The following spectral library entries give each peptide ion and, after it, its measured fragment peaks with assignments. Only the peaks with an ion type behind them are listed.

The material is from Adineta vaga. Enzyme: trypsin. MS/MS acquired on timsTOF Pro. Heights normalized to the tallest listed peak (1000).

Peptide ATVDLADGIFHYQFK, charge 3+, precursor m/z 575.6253
229.118 (195) = DL internal; 294.183 (194) = y2; 491.764 (175) = y7 2+;
520.272 (546) = y8 2+; 577.784 (204) = y9 2+; 578.285 (219) = y9 2+ iso1;
585.306 (797) = y4; 613.307 (621) = y10 2+; 669.848 (274) = y11 2+;
670.348 (340) = y11 2+ iso1; 722.363 (786) = y5; 727.362 (561) = y12 2+;
776.888 (343) = y13 2+; 869.432 (1000) = y6; 982.512 (272) = y7;
1039.537 (213) = y8; 1154.570 (439) = y9; 1225.611 (134) = y10
Assignment confidence: 0.99

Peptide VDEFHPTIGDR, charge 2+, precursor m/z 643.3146
344.144 (68) = b3; 347.170 (38) = y3; 536.262 (63) = y9 2+;
593.782 (152) = y10 2+; 600.278 (185) = a5; 628.269 (252) = b5;
634.302 (236) = parent-H2O 2+; 640.344 (43) = y6-H2O; 658.355 (1000) = y6;
795.408 (213) = y7; 942.474 (88) = y8; 1111.513 (48) = b10
Assignment confidence: 0.99

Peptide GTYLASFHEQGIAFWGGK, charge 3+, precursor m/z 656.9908
261.156 (43) = y3; 304.130 (159) = b3-H2O; 322.138 (67) = b3;
417.218 (46) = b4-H2O; 435.219 (87) = b4; 447.231 (69) = y4;
594.303 (160) = y5; 615.304 (117) = y11 2+; 650.987 (47) = parent-H2O 3+;
651.323 (114) = parent-NH3 3+; 651.655 (185) = parent-NH3 3+ iso1; 665.336 (214) = y6;
688.841 (54) = y12 2+; 689.345 (86) = y12 2+ iso1; 732.358 (295) = y13 2+;
758.873 (41) = y14-H2O 2+; 767.875 (758) = y14 2+; 768.376 (1000) = y14 2+ iso1;
824.418 (468) = y15 2+; 824.917 (521) = y15 2+ iso1; 835.443 (62) = y8;
905.949 (375) = y16 2+; 946.476 (55) = y9-NH3; 1092.539 (96) = y10
Assignment confidence: 0.99

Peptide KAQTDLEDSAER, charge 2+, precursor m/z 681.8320
310.189 (202) = b3-H2O; 311.172 (96) = b3-NH3; 328.198 (241) = b3;
375.201 (102) = y3; 411.238 (96) = b4-H2O; 429.245 (133) = b4;
462.231 (981) = y4; 544.274 (454) = b5; 573.260 (365) = y10-H2O 2+;
577.259 (591) = y5; 582.263 (194) = y10 2+; 629.363 (105) = a6;
657.358 (173) = b6; 672.825 (597) = parent-H2O 2+; 673.320 (1000) = parent-NH3 2+;
688.292 (122) = y6-H2O; 706.300 (647) = y6; 786.402 (123) = b7;
819.384 (899) = y7; 901.425 (403) = b8; 916.399 (70) = y8-H2O;
934.413 (840) = y8; 1035.460 (957) = y9; 1059.496 (71) = b10;
1145.509 (115) = y10-H2O; 1146.495 (174) = y10-NH3; 1163.519 (545) = y10;
1234.556 (679) = y11
Assignment confidence: 0.99